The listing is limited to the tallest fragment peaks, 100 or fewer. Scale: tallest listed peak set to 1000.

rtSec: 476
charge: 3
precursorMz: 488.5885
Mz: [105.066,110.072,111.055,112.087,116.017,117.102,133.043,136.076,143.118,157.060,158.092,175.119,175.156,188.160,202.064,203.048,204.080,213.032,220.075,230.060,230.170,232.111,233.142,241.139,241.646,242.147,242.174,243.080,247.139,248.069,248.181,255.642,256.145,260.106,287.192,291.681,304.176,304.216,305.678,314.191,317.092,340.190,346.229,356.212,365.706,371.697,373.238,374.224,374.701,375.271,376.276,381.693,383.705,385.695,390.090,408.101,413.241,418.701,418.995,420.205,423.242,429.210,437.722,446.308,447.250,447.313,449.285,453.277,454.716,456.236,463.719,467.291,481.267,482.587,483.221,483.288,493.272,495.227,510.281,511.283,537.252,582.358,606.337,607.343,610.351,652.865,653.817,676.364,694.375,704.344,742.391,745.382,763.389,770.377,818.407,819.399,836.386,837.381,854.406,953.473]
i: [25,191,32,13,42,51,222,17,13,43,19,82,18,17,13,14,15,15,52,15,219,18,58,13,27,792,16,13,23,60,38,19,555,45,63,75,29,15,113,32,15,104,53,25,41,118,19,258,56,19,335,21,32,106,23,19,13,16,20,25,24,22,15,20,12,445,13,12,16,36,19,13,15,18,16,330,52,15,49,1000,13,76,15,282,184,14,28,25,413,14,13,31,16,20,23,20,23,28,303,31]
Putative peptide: [+229.1629]-GSHVC[+57.0215]SC[+57.0215]AK[+229.1629] (high)
Calculated monoisotopic mass: 1462.7426 Da; Share of listed intensity explained: 70%; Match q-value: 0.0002; Protein match: Low-density lipoprotein receptor-related protein 1 (LRP1, P98157); Position in protein: 3841-3849; Organism: Gallus gallus; Measured neutral mass: 1462.744 Da
Marked peaks: 110.072 (immonium H), 133.043 (immonium C(cam)), 220.075 (int. C[+57.0215]S-CO), 230.060 (int. C[+57.0215]S-H2O), 230.170 (tag ion), 232.111 (int. VC[+57.0215]-CO), 247.139 (b3-H2O++), 248.069 (int. C[+57.0215]S), 256.145 (b3++), 260.106 (int. VC[+57.0215]), 287.192 (b1), 304.176 (y3++), 305.678 (b4++), 346.229 (a2), 356.212 (b2-H2O), 374.224 (b2), 376.276 (y1), 385.695 (b5++), 390.090 (int. C[+57.0215]SC[+57.0215]-H2O), 408.101 (int. C[+57.0215]SC[+57.0215]), 418.701 (y5-H2O++), 420.205 (b6-H2O++), 429.210 (b6++), 447.313 (y2), 482.587 (precursor-H2O+++), 483.288 (a3), 493.272 (b3-H2O), 511.283 (b3), 537.252 (y7-NH3++), 582.358 (a4), 607.343 (y3), 610.351 (b4), 676.364 (y4-H2O), 694.375 (y4), 742.391 (a5), 770.377 (b5), 837.381 (y5-NH3), 854.406 (y5), 953.473 (y6)

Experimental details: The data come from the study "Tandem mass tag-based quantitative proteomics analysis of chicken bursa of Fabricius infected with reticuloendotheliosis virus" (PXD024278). The biological source of the sample is Gallus gallus. The sample: strain: specific-pathogen-free chicken; material: bursa of Fabricius; fraction: 5. The protease here was trypsin. The measurements used Q Exactive Plus as the mass spectrometer and HCD for fragmentation.